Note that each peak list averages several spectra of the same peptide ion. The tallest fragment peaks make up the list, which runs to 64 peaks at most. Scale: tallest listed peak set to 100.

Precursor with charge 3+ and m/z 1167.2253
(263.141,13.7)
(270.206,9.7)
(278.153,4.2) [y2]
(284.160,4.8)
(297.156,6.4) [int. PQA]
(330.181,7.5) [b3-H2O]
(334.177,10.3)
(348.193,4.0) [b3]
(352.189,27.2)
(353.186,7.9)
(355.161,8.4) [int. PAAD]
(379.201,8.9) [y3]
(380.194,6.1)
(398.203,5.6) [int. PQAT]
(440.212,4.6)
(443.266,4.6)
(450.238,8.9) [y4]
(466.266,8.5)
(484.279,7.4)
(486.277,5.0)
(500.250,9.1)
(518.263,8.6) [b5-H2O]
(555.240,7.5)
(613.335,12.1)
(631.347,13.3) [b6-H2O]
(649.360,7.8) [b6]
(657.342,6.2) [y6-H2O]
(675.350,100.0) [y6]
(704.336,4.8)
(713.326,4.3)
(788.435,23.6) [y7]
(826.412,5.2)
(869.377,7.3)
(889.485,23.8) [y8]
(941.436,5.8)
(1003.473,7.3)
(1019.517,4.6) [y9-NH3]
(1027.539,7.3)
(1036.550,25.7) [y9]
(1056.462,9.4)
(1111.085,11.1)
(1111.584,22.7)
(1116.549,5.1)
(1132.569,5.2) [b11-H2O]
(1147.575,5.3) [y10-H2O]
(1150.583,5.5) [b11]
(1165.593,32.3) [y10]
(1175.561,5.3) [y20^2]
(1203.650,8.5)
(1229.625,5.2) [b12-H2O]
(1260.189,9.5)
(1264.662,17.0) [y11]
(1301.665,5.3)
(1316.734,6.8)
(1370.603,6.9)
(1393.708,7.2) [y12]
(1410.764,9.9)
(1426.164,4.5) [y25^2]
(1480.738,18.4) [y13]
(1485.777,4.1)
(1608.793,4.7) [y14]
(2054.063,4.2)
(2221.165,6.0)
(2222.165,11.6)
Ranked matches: {"FSLSTLPAADFPN[Deamidated]LDDWQSEVEFTLPQATMK": "confident, 99%"}
Formula: C159H235N35O52S
Calculated monoisotopic mass: 3498.6541 Da
Order not fixed by the main ion series: F1-L3, S4-L6, P7-F11, P12-W17, P26-Q27, M30-K31

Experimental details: The analysed material came from Escherichia coli. Ions fragmented via HCD.